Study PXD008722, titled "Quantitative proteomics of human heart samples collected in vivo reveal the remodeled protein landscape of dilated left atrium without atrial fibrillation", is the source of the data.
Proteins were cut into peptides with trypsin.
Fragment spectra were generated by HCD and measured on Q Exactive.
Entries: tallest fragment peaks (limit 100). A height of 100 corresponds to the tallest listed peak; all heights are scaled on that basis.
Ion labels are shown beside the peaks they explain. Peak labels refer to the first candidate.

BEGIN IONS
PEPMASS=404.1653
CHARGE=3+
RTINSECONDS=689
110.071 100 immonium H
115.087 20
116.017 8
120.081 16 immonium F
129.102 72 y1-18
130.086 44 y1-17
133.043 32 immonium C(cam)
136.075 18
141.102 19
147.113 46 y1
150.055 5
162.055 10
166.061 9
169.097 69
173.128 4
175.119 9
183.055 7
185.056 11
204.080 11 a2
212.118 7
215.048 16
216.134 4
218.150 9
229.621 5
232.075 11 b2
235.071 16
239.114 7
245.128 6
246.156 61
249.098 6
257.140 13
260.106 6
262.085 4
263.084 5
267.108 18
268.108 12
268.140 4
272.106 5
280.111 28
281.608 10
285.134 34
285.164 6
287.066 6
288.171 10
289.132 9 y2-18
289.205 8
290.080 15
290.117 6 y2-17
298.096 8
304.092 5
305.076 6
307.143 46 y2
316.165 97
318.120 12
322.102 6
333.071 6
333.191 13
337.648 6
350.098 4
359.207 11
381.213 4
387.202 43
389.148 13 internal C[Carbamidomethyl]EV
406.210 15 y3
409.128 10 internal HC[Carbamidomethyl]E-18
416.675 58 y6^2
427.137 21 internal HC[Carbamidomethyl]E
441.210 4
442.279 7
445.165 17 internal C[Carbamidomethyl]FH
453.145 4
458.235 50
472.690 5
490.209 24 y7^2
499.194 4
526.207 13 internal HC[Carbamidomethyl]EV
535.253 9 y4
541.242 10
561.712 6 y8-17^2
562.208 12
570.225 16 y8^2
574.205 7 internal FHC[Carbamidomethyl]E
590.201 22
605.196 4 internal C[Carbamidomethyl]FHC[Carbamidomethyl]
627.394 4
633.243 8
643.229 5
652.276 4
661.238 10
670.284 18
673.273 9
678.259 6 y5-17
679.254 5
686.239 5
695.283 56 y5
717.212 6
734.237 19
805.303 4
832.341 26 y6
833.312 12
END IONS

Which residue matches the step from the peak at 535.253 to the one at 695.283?
The gap amounts to 160.030; the matching residue is cysteine (C) with carbamidomethylation at residue mass 160.031.

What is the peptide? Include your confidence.
AC[Carbamidomethyl]FHC[Carbamidomethyl]EVC[Carbamidomethyl]K (confidence 99%)

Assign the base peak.
At m/z 110.071: immonium H, corresponding to the immonium ion of histidine.